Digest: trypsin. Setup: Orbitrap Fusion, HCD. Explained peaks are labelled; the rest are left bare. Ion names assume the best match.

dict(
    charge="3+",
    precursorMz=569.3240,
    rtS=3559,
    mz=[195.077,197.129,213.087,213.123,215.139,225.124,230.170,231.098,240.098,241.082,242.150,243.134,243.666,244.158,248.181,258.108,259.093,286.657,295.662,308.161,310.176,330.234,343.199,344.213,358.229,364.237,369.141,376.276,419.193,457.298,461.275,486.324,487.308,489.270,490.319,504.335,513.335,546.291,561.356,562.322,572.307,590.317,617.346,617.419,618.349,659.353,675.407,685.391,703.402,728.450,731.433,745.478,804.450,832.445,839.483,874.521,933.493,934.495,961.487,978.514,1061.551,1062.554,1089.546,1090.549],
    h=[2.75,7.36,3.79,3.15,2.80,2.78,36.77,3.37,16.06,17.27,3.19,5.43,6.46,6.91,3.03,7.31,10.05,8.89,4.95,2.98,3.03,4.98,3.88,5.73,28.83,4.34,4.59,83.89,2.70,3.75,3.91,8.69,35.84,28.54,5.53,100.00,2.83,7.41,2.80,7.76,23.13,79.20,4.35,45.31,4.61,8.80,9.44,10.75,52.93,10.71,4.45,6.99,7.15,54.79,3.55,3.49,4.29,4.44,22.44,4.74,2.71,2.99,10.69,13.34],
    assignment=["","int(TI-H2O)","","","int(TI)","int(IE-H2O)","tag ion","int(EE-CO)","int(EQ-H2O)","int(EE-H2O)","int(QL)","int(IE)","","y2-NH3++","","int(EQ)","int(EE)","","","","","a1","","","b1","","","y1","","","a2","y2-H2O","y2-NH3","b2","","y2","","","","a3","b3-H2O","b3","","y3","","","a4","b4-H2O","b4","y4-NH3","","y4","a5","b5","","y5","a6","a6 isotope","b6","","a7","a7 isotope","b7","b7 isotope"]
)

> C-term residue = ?
K (lysine).

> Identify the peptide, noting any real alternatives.
(tmt)-QMTIEEQLQK(tmt)
Reliability: confident, 99%

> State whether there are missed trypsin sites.
None present.

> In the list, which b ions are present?
b1, b2, b3, b4, b5, b6 and b7.

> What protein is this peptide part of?
Sarcomere length short, isoform B (sals, Q9VGN4), residues 483 to 492.